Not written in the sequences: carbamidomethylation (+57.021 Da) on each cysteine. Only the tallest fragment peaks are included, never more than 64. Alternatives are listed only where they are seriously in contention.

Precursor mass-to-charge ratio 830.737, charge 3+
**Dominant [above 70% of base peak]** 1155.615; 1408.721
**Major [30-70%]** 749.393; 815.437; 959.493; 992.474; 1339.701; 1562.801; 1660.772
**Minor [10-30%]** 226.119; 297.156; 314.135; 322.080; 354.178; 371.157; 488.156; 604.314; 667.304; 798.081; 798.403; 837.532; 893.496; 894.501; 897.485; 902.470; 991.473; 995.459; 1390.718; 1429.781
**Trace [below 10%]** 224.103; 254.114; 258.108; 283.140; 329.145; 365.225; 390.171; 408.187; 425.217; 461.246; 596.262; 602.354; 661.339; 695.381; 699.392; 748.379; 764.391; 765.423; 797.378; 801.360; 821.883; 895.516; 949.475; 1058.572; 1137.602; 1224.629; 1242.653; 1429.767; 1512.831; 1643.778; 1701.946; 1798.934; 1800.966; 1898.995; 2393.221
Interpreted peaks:
- 258.108: b(3)-H2O
- 329.145: b(4)-H2O
- 602.354: y(11)-H3PO4 2+
- 764.391: y(13) 2+
- 765.423: b(8)-NH3
- 798.081: parent-H3PO4 3+
- 837.532: y(7)
- 949.475: y(16) 2+
- 1429.781: y(13)-H3PO4
- 1898.995: y(17)-H3PO4
Candidate peptides:
1) TSSAFVGK[+4.0251]T[+79.9663]PEAS[+79.9663]PEPK[+4.0251]DQTLK[+4.0251] - possible
2) T[+79.9663]SSAFVGK[+4.0251]TPEAS[+79.9663]PEPK[+4.0251]DQTLK[+4.0251] - unlikely
The site of the modification is ambiguous.
Precursor neutral mass: 2489.189 Da

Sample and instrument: This sample is of Homo sapiens origin. Digestion: trypsin. Instrument = Q Exactive HF-X. Processing: isotope clusters collapsed and converted to charge 1; other peaks left as measured.